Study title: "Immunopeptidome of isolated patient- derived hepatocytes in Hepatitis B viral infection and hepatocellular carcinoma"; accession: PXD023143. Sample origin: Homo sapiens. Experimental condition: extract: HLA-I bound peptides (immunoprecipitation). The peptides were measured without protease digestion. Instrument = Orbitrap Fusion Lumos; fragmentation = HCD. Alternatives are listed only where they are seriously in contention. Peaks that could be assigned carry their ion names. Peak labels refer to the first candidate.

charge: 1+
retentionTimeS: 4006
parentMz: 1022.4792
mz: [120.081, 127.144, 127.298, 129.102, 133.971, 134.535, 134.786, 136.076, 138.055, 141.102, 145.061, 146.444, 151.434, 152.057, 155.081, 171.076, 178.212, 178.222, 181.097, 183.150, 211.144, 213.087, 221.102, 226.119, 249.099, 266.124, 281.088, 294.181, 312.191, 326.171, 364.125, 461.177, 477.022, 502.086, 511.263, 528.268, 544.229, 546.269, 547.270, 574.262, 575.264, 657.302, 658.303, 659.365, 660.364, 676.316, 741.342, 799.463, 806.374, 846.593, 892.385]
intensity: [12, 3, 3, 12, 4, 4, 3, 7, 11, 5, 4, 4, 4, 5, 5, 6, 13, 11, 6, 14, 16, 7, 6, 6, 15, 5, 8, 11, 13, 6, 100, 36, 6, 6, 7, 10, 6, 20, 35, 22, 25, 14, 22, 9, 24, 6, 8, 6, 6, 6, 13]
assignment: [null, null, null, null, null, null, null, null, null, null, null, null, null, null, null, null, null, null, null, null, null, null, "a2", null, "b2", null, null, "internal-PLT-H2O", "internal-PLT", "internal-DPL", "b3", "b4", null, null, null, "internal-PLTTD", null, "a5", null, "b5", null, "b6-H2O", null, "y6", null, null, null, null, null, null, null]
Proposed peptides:
1. [Gln->pyro-Glu]-QHDPLTTDL (prob. 0.98)
Modified residues: cyclisation to pyroglutamate on the N-terminus
Molecular formula: C44H67N11O17
Theoretical neutral mass: 1021.4716 Da
Error: +0.3 ppm
Explained intensity: 43%
Bonds covered: 4 of 8
Observed mass: 1021.472 Da
Order not fixed by the main ion series: Q1-H2, T6-L9